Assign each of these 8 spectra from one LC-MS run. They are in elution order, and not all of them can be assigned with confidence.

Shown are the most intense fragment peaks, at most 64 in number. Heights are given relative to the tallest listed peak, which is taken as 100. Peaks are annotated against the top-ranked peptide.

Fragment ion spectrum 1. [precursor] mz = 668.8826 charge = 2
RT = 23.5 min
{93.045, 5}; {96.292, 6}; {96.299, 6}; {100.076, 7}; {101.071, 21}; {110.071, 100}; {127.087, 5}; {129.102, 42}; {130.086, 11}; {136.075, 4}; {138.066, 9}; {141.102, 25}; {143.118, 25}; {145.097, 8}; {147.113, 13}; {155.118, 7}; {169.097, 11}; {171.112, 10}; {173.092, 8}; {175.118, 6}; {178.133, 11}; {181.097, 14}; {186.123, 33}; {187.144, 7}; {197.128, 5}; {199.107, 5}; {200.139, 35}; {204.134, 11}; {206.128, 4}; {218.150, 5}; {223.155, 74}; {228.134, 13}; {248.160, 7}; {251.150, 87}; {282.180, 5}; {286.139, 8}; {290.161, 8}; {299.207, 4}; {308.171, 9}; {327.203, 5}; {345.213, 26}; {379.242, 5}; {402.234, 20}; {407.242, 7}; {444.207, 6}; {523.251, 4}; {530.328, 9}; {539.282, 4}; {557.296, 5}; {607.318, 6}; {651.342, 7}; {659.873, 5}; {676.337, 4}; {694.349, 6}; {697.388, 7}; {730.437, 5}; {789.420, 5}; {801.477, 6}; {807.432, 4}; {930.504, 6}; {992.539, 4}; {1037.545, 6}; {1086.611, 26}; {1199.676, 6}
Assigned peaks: 110.071 = imm H, 129.102 = y_1-H2O, 130.086 = y_1-NH3, 143.118 = int. LG-CO, 147.113 = y_1, 171.112 = int. LG, 181.097 = int. PT-H2O, 199.107 = int. PT, 223.155 = a_2, 248.160 = y_2, 251.150 = b_2, 286.139 = int. GVE, 290.161 = b_3-H2O, 299.207 = int. LK(+57.02), 308.171 = b_3, 327.203 = y_3-H2O, 345.213 = y_3, 379.242 = a_4, 407.242 = b_4, 530.328 = y_4, 607.318 = b_6, 659.873 = precursor-H2O(2+), 676.337 = b_7-H2O, 694.349 = b_7, 730.437 = y_6, 789.420 = b_8-H2O, 801.477 = y_7, 807.432 = b_8, 992.539 = b_9, 1086.611 = y_10
Ranked matches:
- HLGVEASLK(+57.02)PTK - high

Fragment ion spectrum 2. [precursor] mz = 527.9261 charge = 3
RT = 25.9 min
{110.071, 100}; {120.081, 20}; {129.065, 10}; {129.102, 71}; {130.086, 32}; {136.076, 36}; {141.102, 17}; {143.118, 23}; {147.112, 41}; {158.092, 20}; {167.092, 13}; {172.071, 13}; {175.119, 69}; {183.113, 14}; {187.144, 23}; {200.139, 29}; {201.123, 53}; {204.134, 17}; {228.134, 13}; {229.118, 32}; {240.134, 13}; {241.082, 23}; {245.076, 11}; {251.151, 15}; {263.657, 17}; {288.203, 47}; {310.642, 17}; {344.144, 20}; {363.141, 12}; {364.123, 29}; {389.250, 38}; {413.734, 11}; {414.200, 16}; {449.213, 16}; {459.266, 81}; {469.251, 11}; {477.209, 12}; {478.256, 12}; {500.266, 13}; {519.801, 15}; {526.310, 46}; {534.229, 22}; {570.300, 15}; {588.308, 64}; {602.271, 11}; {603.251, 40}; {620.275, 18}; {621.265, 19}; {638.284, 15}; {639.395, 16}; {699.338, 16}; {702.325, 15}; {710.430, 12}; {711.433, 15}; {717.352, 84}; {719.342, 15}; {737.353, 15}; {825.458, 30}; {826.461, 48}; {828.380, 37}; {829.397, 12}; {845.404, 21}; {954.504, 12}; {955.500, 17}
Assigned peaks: 110.071 = imm H, 158.092 = y_1-NH3, 172.071 = int. GN, 175.119 = y_1, 200.139 = int. VQ-CO, 228.134 = int. VQ, 251.151 = int. HL, 288.203 = y_2, 310.642 = b_6-H2O(2+), 363.141 = b_3-H2O, 364.123 = b_3-NH3, 414.200 = y_7-H2O(2+), 459.266 = y_4, 477.209 = b_4-NH3, 534.229 = b_5-NH3, 570.300 = y_5-H2O, 588.308 = y_5, 620.275 = b_6-H2O, 621.265 = b_6-NH3, 638.284 = b_6, 699.338 = y_6-H2O, 717.352 = y_6, 719.342 = b_7-H2O, 737.353 = b_7, 828.380 = y_7-NH3, 845.404 = y_7
Ranked matches:
- QN(+0.98)HLGSVQEEGNLR - very high

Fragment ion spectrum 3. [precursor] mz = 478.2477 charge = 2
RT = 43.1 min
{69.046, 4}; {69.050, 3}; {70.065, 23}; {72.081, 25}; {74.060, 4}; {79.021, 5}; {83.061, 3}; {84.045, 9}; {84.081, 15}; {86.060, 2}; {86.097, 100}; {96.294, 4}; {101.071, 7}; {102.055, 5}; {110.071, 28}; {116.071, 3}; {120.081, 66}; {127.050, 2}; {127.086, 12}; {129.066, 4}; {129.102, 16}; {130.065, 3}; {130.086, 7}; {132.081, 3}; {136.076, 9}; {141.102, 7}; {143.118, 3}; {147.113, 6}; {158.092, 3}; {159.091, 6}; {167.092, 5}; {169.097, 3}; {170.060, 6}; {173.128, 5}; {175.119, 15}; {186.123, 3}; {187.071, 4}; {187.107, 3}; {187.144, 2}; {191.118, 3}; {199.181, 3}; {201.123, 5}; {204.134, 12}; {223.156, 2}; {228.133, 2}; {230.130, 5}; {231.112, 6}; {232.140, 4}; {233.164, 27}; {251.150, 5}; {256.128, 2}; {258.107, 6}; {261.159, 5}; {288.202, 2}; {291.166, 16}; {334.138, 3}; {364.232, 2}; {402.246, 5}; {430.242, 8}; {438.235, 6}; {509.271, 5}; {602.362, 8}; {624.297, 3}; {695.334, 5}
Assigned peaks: -
Ranked matches: unassigned

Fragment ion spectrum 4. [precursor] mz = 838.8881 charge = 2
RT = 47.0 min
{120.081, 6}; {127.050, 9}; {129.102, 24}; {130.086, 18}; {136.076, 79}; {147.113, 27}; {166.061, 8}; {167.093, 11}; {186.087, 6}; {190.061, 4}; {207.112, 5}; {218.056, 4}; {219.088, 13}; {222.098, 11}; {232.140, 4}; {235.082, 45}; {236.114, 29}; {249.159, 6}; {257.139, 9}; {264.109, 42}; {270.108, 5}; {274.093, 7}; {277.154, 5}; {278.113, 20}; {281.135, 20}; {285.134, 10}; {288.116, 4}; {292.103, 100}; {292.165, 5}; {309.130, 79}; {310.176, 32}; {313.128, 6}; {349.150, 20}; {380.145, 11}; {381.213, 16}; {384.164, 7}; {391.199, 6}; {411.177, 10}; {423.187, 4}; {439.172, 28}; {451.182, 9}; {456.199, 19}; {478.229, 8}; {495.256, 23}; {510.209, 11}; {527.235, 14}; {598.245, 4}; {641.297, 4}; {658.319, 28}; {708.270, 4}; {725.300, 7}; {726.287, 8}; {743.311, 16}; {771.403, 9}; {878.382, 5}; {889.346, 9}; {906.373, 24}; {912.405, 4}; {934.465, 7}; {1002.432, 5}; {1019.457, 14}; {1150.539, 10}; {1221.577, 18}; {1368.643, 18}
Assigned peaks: 120.081 = imm F, 129.102 = y_1-H2O, 130.086 = y_1-NH3, 136.076 = imm Y, 147.113 = y_1, 186.087 = int. NA, 249.159 = int. YI-CO, 257.139 = int. HF-CO, 270.108 = int. ASE-H2O, 277.154 = int. YI, 278.113 = int. YN, 281.135 = a_2, 285.134 = int. HF, 288.116 = int. ASE, 292.103 = b_2-NH3, 292.165 = y_2-H2O, 309.130 = b_2, 310.176 = y_2, 349.150 = int. YNA, 380.145 = int. SEY, 381.213 = y_3, 391.199 = int. IYN, 439.172 = b_3-NH3, 451.182 = int. ASEY, 456.199 = b_3, 478.229 = y_4-NH3, 495.256 = y_4, 510.209 = b_4-NH3, 527.235 = b_4, 641.297 = y_5-NH3, 658.319 = y_5, 725.300 = b_6-H2O, 726.287 = b_6-NH3, 743.311 = b_6, 771.403 = y_6, 878.382 = a_7, 889.346 = b_7-NH3, 906.373 = b_7, 934.465 = y_7, 1002.432 = b_8-NH3, 1019.457 = b_8, 1150.539 = y_9, 1221.577 = y_10, 1368.643 = y_11
Ranked matches:
- (+57.02)-NHFASEYIYNAYK - low
- NH(+57.02)FASEYIYNAYK - very low
Positional isomers that this scan does not fully resolve.

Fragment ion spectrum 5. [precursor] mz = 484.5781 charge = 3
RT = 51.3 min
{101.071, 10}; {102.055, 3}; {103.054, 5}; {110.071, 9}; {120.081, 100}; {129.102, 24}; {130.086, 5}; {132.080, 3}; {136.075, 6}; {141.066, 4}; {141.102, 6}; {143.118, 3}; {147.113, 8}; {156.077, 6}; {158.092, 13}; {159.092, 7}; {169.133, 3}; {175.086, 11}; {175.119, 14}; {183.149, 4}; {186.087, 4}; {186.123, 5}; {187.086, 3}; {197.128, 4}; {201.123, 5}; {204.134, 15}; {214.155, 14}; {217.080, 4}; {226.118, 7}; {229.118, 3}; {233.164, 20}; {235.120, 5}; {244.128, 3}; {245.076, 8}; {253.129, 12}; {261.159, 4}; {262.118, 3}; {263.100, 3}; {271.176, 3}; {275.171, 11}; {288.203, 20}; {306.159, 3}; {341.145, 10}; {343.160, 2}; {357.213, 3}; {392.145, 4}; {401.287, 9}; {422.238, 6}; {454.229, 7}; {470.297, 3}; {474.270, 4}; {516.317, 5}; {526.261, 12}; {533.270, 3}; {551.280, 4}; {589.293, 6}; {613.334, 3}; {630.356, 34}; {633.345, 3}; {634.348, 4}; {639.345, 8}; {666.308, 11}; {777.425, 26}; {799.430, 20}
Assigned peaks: 101.071 = imm Q, 102.055 = imm E, 120.081 = imm F, 129.102 = y_1-H2O, 130.086 = y_1-NH3, 147.113 = y_1, 186.123 = b_1, 204.134 = y_2, 275.171 = y_3, 341.145 = int. PQD, 392.145 = int. FDE, 422.238 = y_4, 454.229 = int. PQDL, 526.261 = b_4, 533.270 = y_5-H2O, 551.280 = y_5, 639.345 = b_5, 666.308 = y_6
Ranked matches:
- (+57.02)-KPQDLFDEFAGK - low
- KPQD(+57.02)LFDEFAGK - very low
- K(+57.02)PQDLFDEFAGK - very low
Positional isomers that this scan does not fully resolve.

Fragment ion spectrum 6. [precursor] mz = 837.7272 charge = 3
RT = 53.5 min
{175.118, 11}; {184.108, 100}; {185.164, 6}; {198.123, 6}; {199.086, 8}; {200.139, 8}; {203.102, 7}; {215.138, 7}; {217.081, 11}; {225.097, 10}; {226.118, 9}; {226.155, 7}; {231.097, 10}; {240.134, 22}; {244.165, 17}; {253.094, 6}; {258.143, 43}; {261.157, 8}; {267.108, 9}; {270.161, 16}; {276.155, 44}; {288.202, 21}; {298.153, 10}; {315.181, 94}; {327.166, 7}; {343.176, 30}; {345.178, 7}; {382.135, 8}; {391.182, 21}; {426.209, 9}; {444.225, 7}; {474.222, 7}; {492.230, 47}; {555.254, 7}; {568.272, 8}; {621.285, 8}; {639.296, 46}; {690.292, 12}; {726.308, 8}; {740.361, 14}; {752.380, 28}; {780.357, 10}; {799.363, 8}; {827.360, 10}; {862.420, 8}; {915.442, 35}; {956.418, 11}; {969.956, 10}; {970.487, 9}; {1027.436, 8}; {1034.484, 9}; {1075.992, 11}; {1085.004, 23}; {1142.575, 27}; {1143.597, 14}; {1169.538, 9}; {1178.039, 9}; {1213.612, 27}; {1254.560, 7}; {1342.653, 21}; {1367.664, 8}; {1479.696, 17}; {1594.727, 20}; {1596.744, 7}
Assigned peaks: 258.143 = y_2-H2O, 276.155 = y_2, 391.182 = y_3, 474.222 = y_4-H2O, 492.230 = y_4, 621.285 = y_5-H2O, 639.296 = y_5, 740.361 = y_13(2+), 752.380 = y_6, 915.442 = y_7, 1142.575 = y_10, 1169.538 = b_9, 1213.612 = y_11, 1342.653 = y_12, 1479.696 = y_13, 1596.744 = b_14
Ranked matches:
- VWTESEK(+58.01)NHEAGGIYLFTDEK - moderate

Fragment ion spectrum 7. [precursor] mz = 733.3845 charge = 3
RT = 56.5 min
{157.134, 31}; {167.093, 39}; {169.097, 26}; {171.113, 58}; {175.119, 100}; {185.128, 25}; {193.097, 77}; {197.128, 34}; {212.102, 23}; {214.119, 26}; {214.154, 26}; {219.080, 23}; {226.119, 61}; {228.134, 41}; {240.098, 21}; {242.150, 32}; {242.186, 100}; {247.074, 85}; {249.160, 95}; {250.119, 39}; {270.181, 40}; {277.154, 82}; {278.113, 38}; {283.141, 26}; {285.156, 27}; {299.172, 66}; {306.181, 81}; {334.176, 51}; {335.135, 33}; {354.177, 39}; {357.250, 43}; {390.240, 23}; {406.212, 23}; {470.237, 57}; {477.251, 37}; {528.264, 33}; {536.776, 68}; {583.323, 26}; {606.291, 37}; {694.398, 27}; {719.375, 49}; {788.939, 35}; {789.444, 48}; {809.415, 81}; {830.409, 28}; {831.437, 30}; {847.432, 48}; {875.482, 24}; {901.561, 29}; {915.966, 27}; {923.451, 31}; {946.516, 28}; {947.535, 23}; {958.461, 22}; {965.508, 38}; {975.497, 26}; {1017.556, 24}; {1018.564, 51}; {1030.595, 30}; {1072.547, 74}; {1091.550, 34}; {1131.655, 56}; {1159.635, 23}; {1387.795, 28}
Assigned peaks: 249.160 = a_2, 277.154 = b_2, 390.240 = b_3, 470.237 = y_3, 583.323 = y_4, 809.415 = y_6, 923.451 = y_7, 1091.550 = y_9
Ranked matches:
- YLLLQQFSNPANPEIH(+57.02)EK - very low

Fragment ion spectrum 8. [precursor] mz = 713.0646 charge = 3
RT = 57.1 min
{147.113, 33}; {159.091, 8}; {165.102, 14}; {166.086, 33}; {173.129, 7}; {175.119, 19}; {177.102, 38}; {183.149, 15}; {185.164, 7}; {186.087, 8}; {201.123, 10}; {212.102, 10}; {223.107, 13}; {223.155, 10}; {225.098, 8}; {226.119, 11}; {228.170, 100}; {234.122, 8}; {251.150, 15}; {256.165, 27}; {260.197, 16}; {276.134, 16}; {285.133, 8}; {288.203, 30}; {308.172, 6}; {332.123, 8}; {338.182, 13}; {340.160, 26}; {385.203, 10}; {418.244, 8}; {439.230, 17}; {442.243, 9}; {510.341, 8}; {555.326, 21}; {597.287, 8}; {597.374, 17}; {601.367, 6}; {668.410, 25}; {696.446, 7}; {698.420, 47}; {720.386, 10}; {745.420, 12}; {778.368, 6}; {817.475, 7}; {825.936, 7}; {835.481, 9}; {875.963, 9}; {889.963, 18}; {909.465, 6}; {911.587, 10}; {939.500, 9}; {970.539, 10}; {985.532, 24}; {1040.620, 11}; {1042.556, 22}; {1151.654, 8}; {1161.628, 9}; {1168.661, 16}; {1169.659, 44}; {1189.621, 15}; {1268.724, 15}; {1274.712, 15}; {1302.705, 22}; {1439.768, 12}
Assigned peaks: 147.113 = y_1, 260.197 = y_2, 340.160 = int. PNQ, 418.244 = y_7(2+), 439.230 = int. PNQV, 442.243 = b_3, 555.326 = b_4, 601.367 = y_5, 668.410 = b_5, 698.420 = y_6, 720.386 = b_12(2+), 825.936 = b_14(2+), 835.481 = y_7, 889.963 = b_15(2+), 939.500 = b_16(2+), 985.532 = b_8, 1042.556 = b_9, 1161.628 = a_10, 1189.621 = b_10, 1274.712 = a_11, 1302.705 = b_11, 1439.768 = b_12
Ranked matches:
- (+57.02)-RVELITTDGFLHPNQVLK - very low
- RVE(+57.02)LITTDGFLHPNQVLK - very low
Positional isomers that this scan does not fully resolve.

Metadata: The sample comes from Escherichia coli. Digested with trypsin. Run on Q Exactive, fragmented with HCD.